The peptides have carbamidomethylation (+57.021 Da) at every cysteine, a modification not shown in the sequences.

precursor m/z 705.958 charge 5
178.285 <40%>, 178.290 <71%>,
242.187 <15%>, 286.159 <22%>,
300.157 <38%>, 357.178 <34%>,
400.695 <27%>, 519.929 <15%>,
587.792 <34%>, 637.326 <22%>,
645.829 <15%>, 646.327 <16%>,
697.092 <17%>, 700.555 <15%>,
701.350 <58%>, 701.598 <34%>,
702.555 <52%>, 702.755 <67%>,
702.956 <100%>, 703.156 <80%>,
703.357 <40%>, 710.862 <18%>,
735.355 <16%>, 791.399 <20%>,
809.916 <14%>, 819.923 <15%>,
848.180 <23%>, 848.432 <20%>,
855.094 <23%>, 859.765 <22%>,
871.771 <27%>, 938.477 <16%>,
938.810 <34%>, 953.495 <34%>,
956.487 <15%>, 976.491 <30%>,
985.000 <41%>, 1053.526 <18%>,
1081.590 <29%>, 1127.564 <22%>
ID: HNLPHNSLNFVFHGGSGSTAQEIKDSVSYGVVK
Chance of being right: 90%
Formula: C156H237N45O49
Matched intensity: 59%
Cleavages seen: 11 of 32
Species: Escherichia coli
Measured neutral mass: 3524.754 Da
Explained peaks:
178.285 <40%> = ?, 178.290 <71%> = ?,
242.187 <15%> = ?, 286.159 <22%> = ?,
300.157 <38%> = b(5)++, 357.178 <34%> = b(6)++,
400.695 <27%> = b(7)++, 519.929 <15%> = b(13)+++,
587.792 <34%> = b(10)++, 637.326 <22%> = b(11)++,
645.829 <15%> = ?, 646.327 <16%> = ?,
697.092 <17%> = ?, 700.555 <15%> = ?,
701.350 <58%> = ?, 701.598 <34%> = ?,
702.555 <52%> = precursor-NH3^5, 702.755 <67%> = precursor-NH3^5 isotope,
702.956 <100%> = precursor-NH3^5 2nd isotope, 703.156 <80%> = precursor-NH3^5 3rd isotope,
703.357 <40%> = ?, 710.862 <18%> = b(12)++,
735.355 <16%> = ?, 791.399 <20%> = ?,
809.916 <14%> = ?, 819.923 <15%> = ?,
848.180 <23%> = ?, 848.432 <20%> = ?,
855.094 <23%> = ?, 859.765 <22%> = ?,
871.771 <27%> = y(25)+++, 938.477 <16%> = y(27)+++,
938.810 <34%> = y(27)+++ isotope, 953.495 <34%> = y(9),
956.487 <15%> = y(19)++, 976.491 <30%> = y(28)+++,
985.000 <41%> = y(20)++, 1053.526 <18%> = y(21)++,
1081.590 <29%> = y(10), 1127.564 <22%> = ?

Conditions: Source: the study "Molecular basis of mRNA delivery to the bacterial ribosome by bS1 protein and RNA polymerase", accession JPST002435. Organism(s): Escherichia coli. Conditions of this sample: fraction: peptide SEC fraction 7. The protein sample was treated with trypsin for digestion. Recorded with HCD fragmentation (instrument: Orbitrap Fusion Lumos).